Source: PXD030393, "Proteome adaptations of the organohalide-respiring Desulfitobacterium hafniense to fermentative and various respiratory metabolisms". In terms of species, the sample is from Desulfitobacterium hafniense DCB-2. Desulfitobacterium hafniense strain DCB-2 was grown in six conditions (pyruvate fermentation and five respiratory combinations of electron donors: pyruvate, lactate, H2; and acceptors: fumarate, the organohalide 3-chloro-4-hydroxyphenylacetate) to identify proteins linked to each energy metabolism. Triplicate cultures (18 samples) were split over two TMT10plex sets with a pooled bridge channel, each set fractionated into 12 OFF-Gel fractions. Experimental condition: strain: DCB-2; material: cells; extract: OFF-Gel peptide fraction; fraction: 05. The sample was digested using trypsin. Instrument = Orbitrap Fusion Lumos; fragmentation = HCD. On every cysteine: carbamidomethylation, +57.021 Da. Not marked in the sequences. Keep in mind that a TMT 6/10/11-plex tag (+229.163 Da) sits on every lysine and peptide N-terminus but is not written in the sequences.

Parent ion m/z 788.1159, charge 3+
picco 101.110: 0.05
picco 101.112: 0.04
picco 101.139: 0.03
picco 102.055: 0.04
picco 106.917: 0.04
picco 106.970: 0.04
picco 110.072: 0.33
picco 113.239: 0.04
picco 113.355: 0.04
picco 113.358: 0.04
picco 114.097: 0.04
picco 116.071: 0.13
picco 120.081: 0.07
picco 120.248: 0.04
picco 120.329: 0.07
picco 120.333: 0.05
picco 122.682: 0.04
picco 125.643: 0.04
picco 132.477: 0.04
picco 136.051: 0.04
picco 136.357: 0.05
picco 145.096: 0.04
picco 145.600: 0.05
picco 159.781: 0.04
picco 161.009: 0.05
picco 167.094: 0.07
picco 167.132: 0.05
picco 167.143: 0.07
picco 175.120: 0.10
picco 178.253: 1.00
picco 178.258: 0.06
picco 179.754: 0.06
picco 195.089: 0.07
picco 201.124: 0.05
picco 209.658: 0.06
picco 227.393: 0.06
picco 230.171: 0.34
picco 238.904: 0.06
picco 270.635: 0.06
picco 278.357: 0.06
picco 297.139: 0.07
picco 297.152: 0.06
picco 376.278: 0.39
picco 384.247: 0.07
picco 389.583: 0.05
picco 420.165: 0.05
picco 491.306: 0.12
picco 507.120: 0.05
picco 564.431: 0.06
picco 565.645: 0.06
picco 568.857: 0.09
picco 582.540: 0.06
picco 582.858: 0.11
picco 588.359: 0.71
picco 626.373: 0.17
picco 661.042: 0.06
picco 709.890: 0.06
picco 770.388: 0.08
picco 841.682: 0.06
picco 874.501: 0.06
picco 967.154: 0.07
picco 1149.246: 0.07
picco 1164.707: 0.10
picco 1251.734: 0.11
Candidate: KLFTSESVTEGHPDK [90%]
Modified residues: only the fixed ones
Monoisotopic mass: 2361.3149 Da
Precursor error: +4.7 ppm
Share of listed intensity explained: 39%
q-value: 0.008
From protein: S-adenosylmethionine synthase (metK, B8FSB9)
Organism: Desulfitobacterium hafniense
Measured neutral mass: 2361.326 Da
Marked peaks: 102.06 [E immonium] | 110.07 [H immonium] | 120.08 [F immonium] | 230.17 [intact tag] | 376.28 [y1] | 491.31 [y2] | 582.86 [b6++] | 588.36 [y3] | 626.37 [b7++] | 1164.71 [b6] | 1251.73 [b7]